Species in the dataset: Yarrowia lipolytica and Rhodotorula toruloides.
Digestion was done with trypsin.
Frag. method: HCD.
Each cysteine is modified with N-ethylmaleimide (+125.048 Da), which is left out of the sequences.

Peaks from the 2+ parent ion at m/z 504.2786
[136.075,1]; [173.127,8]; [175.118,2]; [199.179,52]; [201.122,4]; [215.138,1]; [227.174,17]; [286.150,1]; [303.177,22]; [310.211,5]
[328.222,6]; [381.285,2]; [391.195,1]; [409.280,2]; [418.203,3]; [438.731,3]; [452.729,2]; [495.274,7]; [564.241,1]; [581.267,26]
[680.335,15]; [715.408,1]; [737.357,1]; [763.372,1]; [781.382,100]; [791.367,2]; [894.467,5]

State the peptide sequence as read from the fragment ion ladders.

With a charge of 2+, the precursor at m/z 504.2786 amounts to 1006.543 Da as a neutral molecule.

y series, C-terminal end first, starting from the mass of water plus a proton (19.018):
y1 175.118: +156.100 = R
y2 303.177: +128.059 = Q
y3 418.203: +115.026 = D
y4 581.267: +163.064 = Y
y5 680.335: +99.068 = V
y6 781.382: +101.047 = T
y7 894.467: +113.085 = L/I
Remaining mass between the last y ion and MH+: 113.08 = L/I

With a proton (1.007) as the starting point, the b ladder from the N-terminus reads:
b2 227.174: +226.167 = tentatively L/I + L/I
b3 328.222: +101.048 = T

Match: LITVYDQR, calculated mass 1006.545 Da. Telling L from I takes more than these masses.

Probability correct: 0.99
Explained peaks: {"136.075": "immonium Y", "173.127": "internal-TV-CO", "175.118": "y1", "199.179": "a2", "201.122": "internal-TV", "215.138": "internal-IT", "227.174": "b2", "286.150": "y2-NH3", "303.177": "y2", "310.211": "b3-H2O", "328.222": "b3", "391.195": "y6++", "409.280": "b4-H2O", "418.203": "y3", "438.731": "y7-H2O++", "495.274": "parent-H2O++", "564.241": "y4-NH3", "581.267": "y4", "680.335": "y5", "763.372": "y6-H2O", "781.382": "y6", "894.467": "y7"}